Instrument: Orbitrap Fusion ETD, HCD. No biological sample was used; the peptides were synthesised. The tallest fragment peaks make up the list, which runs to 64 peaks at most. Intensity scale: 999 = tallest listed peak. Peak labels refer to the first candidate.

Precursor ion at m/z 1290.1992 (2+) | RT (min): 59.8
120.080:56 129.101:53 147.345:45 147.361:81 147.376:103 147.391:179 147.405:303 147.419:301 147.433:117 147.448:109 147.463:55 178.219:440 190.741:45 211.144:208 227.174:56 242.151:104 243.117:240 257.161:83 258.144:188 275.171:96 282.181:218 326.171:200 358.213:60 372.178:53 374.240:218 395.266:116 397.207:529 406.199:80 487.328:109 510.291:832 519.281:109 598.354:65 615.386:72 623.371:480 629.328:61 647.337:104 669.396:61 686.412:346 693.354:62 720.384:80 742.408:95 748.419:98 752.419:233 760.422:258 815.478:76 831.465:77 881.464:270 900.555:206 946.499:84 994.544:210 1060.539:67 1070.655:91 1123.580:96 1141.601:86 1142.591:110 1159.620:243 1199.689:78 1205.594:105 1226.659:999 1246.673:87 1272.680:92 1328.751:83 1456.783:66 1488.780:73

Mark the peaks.
129.101 -> y1-H2O; 211.144 -> internal PL; 227.174 -> internal LI; 242.151 -> internal QL; 257.161 -> y2-H2O; 258.144 -> y2-NH3; 275.171 -> y2; 282.181 -> internal PLA; 326.171 -> b3; 372.178 -> internal IEE; 374.240 -> y3; 395.266 -> internal PLAL; 397.207 -> b4; 487.328 -> y4; 510.291 -> b5; 598.354 -> y5-NH3; 615.386 -> y5; 623.371 -> b6; 669.396 -> y6-NH3; 686.412 -> y6; 720.384 -> y13-NH3++; 752.419 -> b7; 881.464 -> b8; 900.555 -> y8; 994.544 -> b9; 1070.655 -> y10; 1123.580 -> b10; 1199.689 -> y11; 1328.751 -> y12; 1456.783 -> y13

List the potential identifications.
- DPLALIEELEQEEGLTLAQLVQK 0.99

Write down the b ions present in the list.
b3, b4, b5, b6, b7, b8, b9 and b10.

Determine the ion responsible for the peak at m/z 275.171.
The identity of the m/z 275.171 peak is y2: the last 2 residues (QK), charge 1+.